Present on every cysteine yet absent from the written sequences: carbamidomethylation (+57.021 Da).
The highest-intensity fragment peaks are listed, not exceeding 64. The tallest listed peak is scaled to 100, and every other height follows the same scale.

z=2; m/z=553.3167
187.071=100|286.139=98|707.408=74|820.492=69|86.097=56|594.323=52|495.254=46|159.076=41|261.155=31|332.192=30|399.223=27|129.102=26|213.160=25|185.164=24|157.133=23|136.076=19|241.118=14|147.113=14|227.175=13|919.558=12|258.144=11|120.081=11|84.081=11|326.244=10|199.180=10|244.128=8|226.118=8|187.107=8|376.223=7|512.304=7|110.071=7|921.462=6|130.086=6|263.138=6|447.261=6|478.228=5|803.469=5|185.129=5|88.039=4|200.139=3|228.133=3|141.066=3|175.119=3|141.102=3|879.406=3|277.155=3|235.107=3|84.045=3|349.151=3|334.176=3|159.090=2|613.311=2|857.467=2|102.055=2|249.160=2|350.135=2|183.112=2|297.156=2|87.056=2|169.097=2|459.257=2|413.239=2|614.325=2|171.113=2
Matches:
#1 DAVLLVYANK: almost certain
Mods: none; Monoisotopic mass: 1104.6179 Da; Error: +0.8 ppm; Share of listed intensity explained: 87%; Bond coverage: 8 of 9; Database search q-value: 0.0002; Order not shown by the fragments: D1-A2
Peaks accounted for: 147.113 (y1); 261.155 (y2); 332.192 (y3); 495.254 (y4); 594.323 (y5); 707.408 (y6); 820.492 (y7); 919.558 (y8); 187.071 (b2); 286.139 (b3); 399.223 (b4); 512.304 (b5); 129.102 (y1-H2O); 130.086 (y1-NH3); 244.128 (y2-NH3); 478.228 (y4-NH3); 803.469 (y7-NH3); 88.039 (a1); 159.076 (a2); 258.144 (a3); 171.113 (internal AV); 185.164 (internal VL-CO); 199.180 (internal LL-CO); 213.160 (internal VL); 227.175 (internal LL); 235.107 (internal YA); 263.138 (internal VY); 326.244 (internal VLL); 334.176 (internal VYA); 349.151 (internal YAN); 376.223 (internal LVY); 447.261 (internal LVYA); 84.081 (immonium K-NH3); 86.097 (immonium L/I); 87.056 (immonium N); 136.076 (immonium Y)

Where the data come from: Sample conditions: material: salivary glands (mature females); extract: soluble protein, trypsin digest. Proteins were subjected to digestion with trypsin. Acquired on Q Exactive Plus.